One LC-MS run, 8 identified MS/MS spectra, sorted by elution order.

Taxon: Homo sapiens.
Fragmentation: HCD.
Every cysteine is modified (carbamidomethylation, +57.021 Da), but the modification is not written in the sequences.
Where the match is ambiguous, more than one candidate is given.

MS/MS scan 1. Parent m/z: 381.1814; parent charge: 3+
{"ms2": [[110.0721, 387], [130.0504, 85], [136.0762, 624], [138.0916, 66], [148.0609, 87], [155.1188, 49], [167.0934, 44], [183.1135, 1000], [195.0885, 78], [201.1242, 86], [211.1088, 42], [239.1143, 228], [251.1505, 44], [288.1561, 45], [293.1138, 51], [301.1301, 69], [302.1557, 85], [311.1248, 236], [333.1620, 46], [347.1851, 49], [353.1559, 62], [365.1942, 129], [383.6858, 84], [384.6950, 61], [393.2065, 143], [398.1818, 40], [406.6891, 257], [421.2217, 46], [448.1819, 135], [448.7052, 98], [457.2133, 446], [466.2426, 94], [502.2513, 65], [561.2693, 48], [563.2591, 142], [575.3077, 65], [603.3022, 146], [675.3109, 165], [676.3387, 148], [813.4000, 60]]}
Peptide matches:
- EVTHNIHYE, almost certain
PTMs: none | Elemental formula: C50H72N14O17 | Neutral mass: 1140.522 Da
Peak assignments:
| m/z | ion |
|---|---|
| 136.08 | imm Y |
| 457.21 | y7(2+) |
| 110.07 | imm H |
| 406.69 | y6(2+) |
| 311.12 | y2 |
| 239.11 | int. TH |
| 675.31 | y5 |
| 676.34 | b6-18 |
| 563.26 | b5-18 |
| 448.18 | y3 |
| 365.19 | int. HNI |
| 466.24 | int. THNI |
| 148.06 | y1 |
| 201.12 | a2 |
| 130.05 | y1-18 |
| 301.13 | int. HY |
| 502.25 | int. HNIH |
| 353.16 | int. THN |
| 813.40 | b7-18 |
| 293.11 | y2-18 |
| 561.27 | y4 |
| 251.15 | int. IH |
| 211.11 | b2-18 |

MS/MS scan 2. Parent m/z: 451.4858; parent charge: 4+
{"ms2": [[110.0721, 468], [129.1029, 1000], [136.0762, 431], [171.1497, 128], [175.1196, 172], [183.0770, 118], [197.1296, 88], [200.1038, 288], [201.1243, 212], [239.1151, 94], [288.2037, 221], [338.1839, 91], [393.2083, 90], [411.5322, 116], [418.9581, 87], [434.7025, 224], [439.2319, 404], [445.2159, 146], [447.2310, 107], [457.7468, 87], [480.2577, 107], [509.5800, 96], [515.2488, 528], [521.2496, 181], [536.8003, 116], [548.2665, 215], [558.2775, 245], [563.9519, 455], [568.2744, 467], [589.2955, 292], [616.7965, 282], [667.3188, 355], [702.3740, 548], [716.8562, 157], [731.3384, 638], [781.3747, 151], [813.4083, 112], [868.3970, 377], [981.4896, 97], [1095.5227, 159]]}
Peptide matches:
- LKEVTHNIHYETYR, almost certain
PTMs: none | Elemental formula: C81H123N23O24 | Neutral mass: 1801.914 Da
Peak assignments:
| m/z | ion |
|---|---|
| 731.34 | y5 |
| 110.07 | imm H |
| 568.27 | y4 |
| 563.95 | y13(3+) |
| 136.08 | imm Y |
| 439.23 | y3 |
| 868.40 | y6 |
| 667.32 | y10(2+) |
| 616.80 | y9(2+) |
| 434.70 | y6(2+) |
| 548.27 | y8(2+) |
| 201.12 | int. VT |
| 521.25 | y12(3+) |
| 175.12 | y1 |
| 1095.52 | y8 |
| 716.86 | y11(2+) |
| 781.37 | y12(2+) |
| 445.22 | y10(3+) |
| 411.53 | y9(3+) |
| 536.80 | b9(2+) |
| 447.23 | precursor-17(4+) |
| 981.49 | y7 |
| 239.12 | int. TH |
| 338.18 | y2 |

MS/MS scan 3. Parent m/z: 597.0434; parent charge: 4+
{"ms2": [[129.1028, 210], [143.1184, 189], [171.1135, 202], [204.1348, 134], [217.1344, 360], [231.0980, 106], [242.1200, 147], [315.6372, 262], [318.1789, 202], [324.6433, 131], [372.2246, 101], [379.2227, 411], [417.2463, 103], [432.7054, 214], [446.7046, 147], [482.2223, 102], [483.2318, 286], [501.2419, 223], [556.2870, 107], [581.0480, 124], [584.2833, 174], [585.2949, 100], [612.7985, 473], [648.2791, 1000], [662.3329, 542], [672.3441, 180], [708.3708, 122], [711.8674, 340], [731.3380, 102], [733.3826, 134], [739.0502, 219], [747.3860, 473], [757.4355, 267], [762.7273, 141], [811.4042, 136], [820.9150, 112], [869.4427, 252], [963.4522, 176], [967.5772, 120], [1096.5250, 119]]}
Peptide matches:
- RQESM(+15.99)PFAVVGSDKEYQVNGK, almost certain
PTMs: oxidation on M5 | Elemental formula: C102H161N29O35S | Neutral mass: 2384.144 Da
Peak assignments:
| m/z | ion |
|---|---|
| 648.28 | b5 |
| 662.33 | y12(2+) |
| 747.39 | y14(2+) |
| 612.80 | y11(2+) |
| 711.87 | y13(2+) |
| 483.23 | b4-18 |
| 315.64 | b5-18(2+) |
| 869.44 | y16(2+) |
| 501.24 | b4 |
| 129.10 | y1-18 |
| 171.11 | int. AV |
| 318.18 | y3 |
| 143.12 | int. AV-28 |
| 584.28 | y10(2+) |
| 446.70 | b7(2+) |
| 242.12 | b4-18(2+) |
| 204.13 | y2 |
| 324.64 | b5(2+) |
| 581.05 | precursor-64(4+) |
| 708.37 | y6 |
| 820.92 | y15(2+) |
| 417.25 | y4 |
| 482.22 | b8(2+) |

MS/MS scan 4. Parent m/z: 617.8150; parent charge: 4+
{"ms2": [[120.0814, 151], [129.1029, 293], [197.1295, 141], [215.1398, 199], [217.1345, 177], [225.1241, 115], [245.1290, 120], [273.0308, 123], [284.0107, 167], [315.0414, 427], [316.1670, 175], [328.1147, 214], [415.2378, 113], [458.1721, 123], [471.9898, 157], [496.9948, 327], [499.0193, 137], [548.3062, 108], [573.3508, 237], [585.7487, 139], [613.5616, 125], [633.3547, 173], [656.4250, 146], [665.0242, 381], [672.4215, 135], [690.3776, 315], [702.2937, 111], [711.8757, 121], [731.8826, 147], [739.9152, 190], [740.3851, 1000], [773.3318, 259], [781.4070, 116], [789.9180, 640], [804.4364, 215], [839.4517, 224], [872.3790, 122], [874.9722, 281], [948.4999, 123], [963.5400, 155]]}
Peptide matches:
- QESMPFAVVGSDKEYQVNGKRV, highly likely
PTMs: none | Elemental formula: C107H170N30O35S | Neutral mass: 2467.231 Da
Peak assignments:
| m/z | ion |
|---|---|
| 740.39 | y13(2+) |
| 789.92 | y14(2+) |
| 665.02 | y18(3+) |
| 874.97 | y16(2+) |
| 773.33 | b7-18 |
| 573.35 | y5 |
| 839.45 | y15(2+) |
| 328.11 | b3-17 |
| 217.13 | int. PF-28 |
| 316.17 | int. PFA |
| 963.54 | y8 |
| 120.08 | imm F |
| 672.42 | y6 |
| 613.56 | precursor-17(4+) |
| 948.50 | y17(2+) |
| 458.17 | b4-18 |
| 711.88 | y12(2+) |
| 245.13 | int. PF |
| 781.41 | y14-17(2+) |
| 415.24 | int. PFAV |
| 702.29 | b6-18 |

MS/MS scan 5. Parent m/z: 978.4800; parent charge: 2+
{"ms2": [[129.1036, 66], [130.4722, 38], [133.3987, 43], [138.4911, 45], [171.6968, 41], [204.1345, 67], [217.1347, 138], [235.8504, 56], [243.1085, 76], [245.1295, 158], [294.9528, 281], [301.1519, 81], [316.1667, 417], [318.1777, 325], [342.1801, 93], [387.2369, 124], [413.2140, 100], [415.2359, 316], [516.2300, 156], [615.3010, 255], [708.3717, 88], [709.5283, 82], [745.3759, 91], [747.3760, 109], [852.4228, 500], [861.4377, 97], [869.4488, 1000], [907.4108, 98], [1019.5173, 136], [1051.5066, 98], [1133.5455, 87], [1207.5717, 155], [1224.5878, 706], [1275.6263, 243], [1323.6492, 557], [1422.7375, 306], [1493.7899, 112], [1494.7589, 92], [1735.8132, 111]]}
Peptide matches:
- SMPFAVVGSDKEYQVNGK, highly likely
PTMs: none | Elemental formula: C86H134N22O28S | Neutral mass: 1954.945 Da
Peak assignments:
| m/z | ion |
|---|---|
| 869.45 | y16(2+) |
| 1224.59 | y11 |
| 1323.65 | y12 |
| 316.17 | int. PFA |
| 318.18 | y3 |
| 415.24 | int. PFAV |
| 1422.74 | y13 |
| 615.30 | b6-18 |
| 245.13 | int. PF |
| 516.23 | b5-18 |
| 1207.57 | y11-17 |
| 217.13 | int. PF-28 |
| 1735.81 | b16-17 |
| 747.38 | y14(2+) |
| 342.18 | int. QVN |
| 708.37 | y6 |
| 301.15 | y3-17 |
| 204.13 | y2 |
| 129.10 | y1-18 |

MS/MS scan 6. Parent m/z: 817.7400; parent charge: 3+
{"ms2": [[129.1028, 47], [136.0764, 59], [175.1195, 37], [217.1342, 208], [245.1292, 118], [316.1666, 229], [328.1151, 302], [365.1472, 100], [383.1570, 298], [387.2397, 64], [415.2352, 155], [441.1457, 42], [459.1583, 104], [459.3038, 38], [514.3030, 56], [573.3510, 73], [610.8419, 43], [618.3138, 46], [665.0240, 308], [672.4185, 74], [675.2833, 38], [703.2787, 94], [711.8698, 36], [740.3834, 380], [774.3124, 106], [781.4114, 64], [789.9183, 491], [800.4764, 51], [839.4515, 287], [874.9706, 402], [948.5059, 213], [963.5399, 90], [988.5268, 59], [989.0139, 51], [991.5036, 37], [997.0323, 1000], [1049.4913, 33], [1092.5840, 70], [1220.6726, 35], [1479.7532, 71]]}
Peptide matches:
- (-17.03)-QESMPFAVVGSDKEYQVNGKRV, almost certain
PTMs: cyclisation to pyroglutamate on the N-terminus | Elemental formula: C107H167N29O35S | Neutral mass: 2450.198 Da
Peak assignments:
| m/z | ion |
|---|---|
| 997.03 | y18(2+) |
| 789.92 | y14(2+) |
| 874.97 | y16(2+) |
| 740.38 | y13(2+) |
| 328.12 | b3 |
| 839.45 | y15(2+) |
| 316.17 | int. PFA |
| 948.51 | y17(2+) |
| 217.13 | int. PF-28 |
| 415.24 | int. PFAV |
| 245.13 | int. PF |
| 774.31 | b7 |
| 459.16 | b4 |
| 703.28 | b6 |
| 963.54 | y8 |
| 672.42 | y6 |
| 573.35 | y5 |
| 1479.75 | y13 |
| 1092.58 | y9 |
| 781.41 | y14-17(2+) |
| 136.08 | imm Y |
| 988.53 | y18-17(2+) |
| 514.30 | int. PFAVV |
| 800.48 | y7 |
| 610.84 | y10(2+) |
| 441.15 | b4-18 |
| 459.30 | y4 |
| 675.28 | a6 |
| 711.87 | y12(2+) |
| 1220.67 | y10 |

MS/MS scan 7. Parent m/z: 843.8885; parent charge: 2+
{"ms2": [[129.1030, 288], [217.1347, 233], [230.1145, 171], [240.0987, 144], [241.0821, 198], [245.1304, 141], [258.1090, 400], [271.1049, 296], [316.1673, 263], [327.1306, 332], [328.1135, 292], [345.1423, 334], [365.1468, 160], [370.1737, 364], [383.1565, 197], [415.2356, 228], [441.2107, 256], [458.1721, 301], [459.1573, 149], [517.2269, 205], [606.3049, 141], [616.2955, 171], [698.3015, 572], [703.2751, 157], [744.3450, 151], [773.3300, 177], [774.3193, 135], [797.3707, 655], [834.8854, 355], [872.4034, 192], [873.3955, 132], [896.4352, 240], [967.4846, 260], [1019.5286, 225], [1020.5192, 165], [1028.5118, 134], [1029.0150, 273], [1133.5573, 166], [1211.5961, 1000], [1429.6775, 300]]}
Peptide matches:
- QESMPFAVVGSDKEY, almost certain
PTMs: none | Elemental formula: C74H111N17O26S | Neutral mass: 1685.762 Da
Peak assignments:
| m/z | ion |
|---|---|
| 1211.60 | y11 |
| 797.37 | y7 |
| 698.30 | y6 |
| 258.11 | b2 |
| 834.89 | precursor-18(2+) |
| 345.14 | b3 |
| 327.13 | b3-18 |
| 458.17 | b4-18 |
| 1429.68 | y13 |
| 328.11 | b3-17 |
| 316.17 | int. PFA |
| 967.48 | y9 |
| 896.44 | y8 |
| 217.13 | int. PF-28 |
| 415.24 | int. PFAV |
| 241.08 | b2-17 |
| 872.40 | b8-18 |
| 773.33 | b7-18 |
| 230.11 | a2 |
| 703.28 | b6-17 |
| 744.35 | b14-18(2+) |
| 459.16 | b4-17 |
| 240.10 | b2-18 |
| 245.13 | int. PF |
| 606.30 | y11(2+) |
| 774.32 | b7-17 |
| 873.40 | b8-17 |

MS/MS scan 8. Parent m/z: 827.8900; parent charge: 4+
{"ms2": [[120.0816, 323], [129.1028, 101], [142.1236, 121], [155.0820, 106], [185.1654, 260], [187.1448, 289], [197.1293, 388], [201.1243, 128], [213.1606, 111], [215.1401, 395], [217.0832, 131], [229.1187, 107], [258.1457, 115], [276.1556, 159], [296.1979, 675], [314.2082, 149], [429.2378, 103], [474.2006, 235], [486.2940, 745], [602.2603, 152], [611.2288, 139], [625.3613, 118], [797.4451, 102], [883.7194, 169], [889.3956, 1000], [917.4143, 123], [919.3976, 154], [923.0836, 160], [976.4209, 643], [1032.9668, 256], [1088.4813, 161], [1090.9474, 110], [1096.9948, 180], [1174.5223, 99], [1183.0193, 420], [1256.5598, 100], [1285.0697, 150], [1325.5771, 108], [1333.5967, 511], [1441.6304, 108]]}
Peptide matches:
- LTVIDTPGFGDQINNENCWEPIEKYINE, highly likely
PTMs: only the fixed ones | Elemental formula: C146H218N36O50S | Neutral mass: 3307.531 Da
Peak assignments:
| m/z | ion |
|---|---|
| 296.20 | b3-18 |
| 976.42 | y15(2+) |
| 1333.60 | y22(2+) |
| 1183.02 | y19(2+) |
| 215.14 | b2 |
| 197.13 | b2-18 |
| 120.08 | imm F |
| 187.14 | a2 |
| 185.17 | int. VI-28 |
| 1032.97 | y16(2+) |
| 474.20 | int. PGFGD |
| 1096.99 | y17(2+) |
| 1088.48 | y17-17(2+) |
| 919.40 | y14(2+) |
| 602.26 | int. PGFGDQ |
| 1285.07 | y21(2+) |
| 314.21 | b3 |
| 217.08 | int. DT |
| 201.12 | int. TV |
| 625.36 | b6-18 |
| 258.15 | int. EK |
| 213.16 | int. VI |
| 1441.63 | y24(2+) |
| 229.12 | int. ID |
| 155.08 | int. PG |
| 429.24 | int. TVID |
| 797.45 | b8 |
| 1256.56 | y20(2+) |
| 1174.52 | y19-17(2+) |